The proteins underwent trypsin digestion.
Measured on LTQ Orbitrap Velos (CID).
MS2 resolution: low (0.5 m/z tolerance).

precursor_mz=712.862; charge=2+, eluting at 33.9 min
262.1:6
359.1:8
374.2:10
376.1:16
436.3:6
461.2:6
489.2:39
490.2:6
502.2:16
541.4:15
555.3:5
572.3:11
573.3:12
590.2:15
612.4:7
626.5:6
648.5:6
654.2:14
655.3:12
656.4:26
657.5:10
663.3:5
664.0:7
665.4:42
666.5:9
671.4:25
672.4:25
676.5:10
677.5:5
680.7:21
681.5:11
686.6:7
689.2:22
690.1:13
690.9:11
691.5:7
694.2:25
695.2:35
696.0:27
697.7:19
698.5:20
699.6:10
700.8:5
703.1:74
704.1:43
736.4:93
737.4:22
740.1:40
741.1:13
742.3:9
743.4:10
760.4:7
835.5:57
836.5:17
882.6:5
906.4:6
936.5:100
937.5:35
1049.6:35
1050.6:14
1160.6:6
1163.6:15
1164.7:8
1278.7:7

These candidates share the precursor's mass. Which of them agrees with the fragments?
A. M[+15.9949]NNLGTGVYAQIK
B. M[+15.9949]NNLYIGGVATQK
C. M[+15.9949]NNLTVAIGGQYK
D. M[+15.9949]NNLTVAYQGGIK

D: M[+15.9949]NNLTVAYQGGIK. b and y ions with a match: 8 for A, 7 for B, 13 for C and 15 for D.

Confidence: 99%
Fragment ions:
b2+ 262.1
b3-NH3+ 359.1
y4+ 374.2
b3+ 376.1
a4+ 461.2
b4+ 489.2
b4+ isotope 490.2
y5+ 502.2
b5-H2O+ 572.3
b5-NH3+ or y11-H2O++ 573.3
b5+ 590.2
y6+ 665.4
y6+ isotope 666.5
b6+ 689.2
b6+ isotope 690.1
y7+ 736.4
y7+ isotope 737.4
b7-H2O+ 742.3
b7-NH3+ 743.4
b7+ 760.4
y8+ 835.5
y8+ isotope 836.5
b8-NH3+ 906.4
y9+ 936.5
y9+ isotope 937.5
y10+ 1049.6
y10+ isotope 1050.6
y11+ 1163.6
y11+ isotope 1164.7
b12+ 1278.7